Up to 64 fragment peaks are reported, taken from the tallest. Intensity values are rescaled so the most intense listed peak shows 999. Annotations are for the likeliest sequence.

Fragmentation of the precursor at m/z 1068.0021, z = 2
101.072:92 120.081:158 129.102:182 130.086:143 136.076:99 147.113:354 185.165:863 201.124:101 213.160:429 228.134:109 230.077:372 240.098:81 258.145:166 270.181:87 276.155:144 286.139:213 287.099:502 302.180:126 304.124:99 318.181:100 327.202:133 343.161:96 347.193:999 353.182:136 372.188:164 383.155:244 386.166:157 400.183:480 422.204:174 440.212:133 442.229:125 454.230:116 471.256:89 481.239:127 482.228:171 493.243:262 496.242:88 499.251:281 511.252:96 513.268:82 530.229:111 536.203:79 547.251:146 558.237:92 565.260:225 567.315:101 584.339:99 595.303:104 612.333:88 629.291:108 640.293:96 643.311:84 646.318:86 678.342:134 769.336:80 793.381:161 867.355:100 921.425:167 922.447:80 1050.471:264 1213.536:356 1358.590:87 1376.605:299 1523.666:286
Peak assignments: y1 +K = 147.113; y2 +E = 276.155; y3 +A = 347.193; y4 +W[+31.9898] = 565.260; y5 +L = 678.342; y7 +QD = 921.425; y8 +E = 1050.471; y9 +Y = 1213.536; y10 +Y = 1376.605; y11 +F = 1523.666; b2 +VI = 213.160; b3 +N = 327.202; b4 +D = 442.229; b5 +G = 499.251; b6 +L = 612.333; y1-H2O = 129.102; y1-NH3 = 130.086; y2-H2O = 258.145; y4-H2O = 547.251; y10-H2O = 1358.590; b5-H2O = 481.239; b5-NH3 = 482.228; b6-NH3 = 595.303; a2 = 185.165; a5 = 471.256; a6 = 584.339; int(IN) = 228.134; int(ND) = 230.077; int(DGL) = 286.139; int(NDG) = 287.099; int(GLF) = 318.181; int(IND) = 343.161; int(INDG) = 400.183; Q immonium = 101.072; F immonium = 120.081; Y immonium = 136.076
Interpretation: VINDGLFYYEQDLW[+31.9898]AEK
Conf.: 90%
Alternatives: none in contention
Precursor mass error: +0.1 ppm | Bond coverage: 14 of 16 | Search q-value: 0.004 | Measured neutral mass: 2133.990 Da | Stretches of unproven order: V1-I2, Q11-D12

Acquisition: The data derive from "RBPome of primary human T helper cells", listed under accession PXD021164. Taxon: Homo sapiens. Experimental condition: material: induced regulatory CD4+ T cells; treatment: UV crosslinking; extract: oligo-dT RNA interactome capture eluate, RNase treated. Proteolysis was carried out with trypsin. Fragment spectra were generated by HCD and measured on Q Exactive HF.